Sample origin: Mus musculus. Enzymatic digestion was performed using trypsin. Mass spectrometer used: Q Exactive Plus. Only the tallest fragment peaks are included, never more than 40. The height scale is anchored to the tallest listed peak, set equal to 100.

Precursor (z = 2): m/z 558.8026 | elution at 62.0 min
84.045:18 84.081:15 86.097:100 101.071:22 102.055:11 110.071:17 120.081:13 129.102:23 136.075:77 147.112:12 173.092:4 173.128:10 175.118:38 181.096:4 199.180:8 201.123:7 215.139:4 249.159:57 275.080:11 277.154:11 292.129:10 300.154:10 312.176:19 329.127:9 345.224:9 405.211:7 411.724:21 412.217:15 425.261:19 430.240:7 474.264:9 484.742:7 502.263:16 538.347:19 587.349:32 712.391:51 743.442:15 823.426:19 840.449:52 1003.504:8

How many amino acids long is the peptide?
The peptide is 8 residues long.

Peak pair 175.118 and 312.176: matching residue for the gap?
Delta = 137.058; match: histidine (H) (residue mass 137.059).

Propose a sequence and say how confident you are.
LYQC[Propionamide]LLHR
Estimated probability: 90%

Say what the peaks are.
y1 (175.118), y2 (312.176), y3 (425.261), y4 (538.347), y5 (712.391), y6 (840.449), y7 (1003.504), y7^2+ (502.263), b2 (277.154), b3 (405.211), y6-NH3 (823.426), y6-NH3^2+ (412.217), a2 (249.159), int(YQ) (292.129), imm. Q-NH3 (84.045), imm. L/I (86.097), imm. Q (101.071), imm. H (110.071), imm. Y (136.075)

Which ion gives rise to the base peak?
The signal at m/z 86.097 is annotated imm. L/I: the immonium ion of leucine or isoleucine.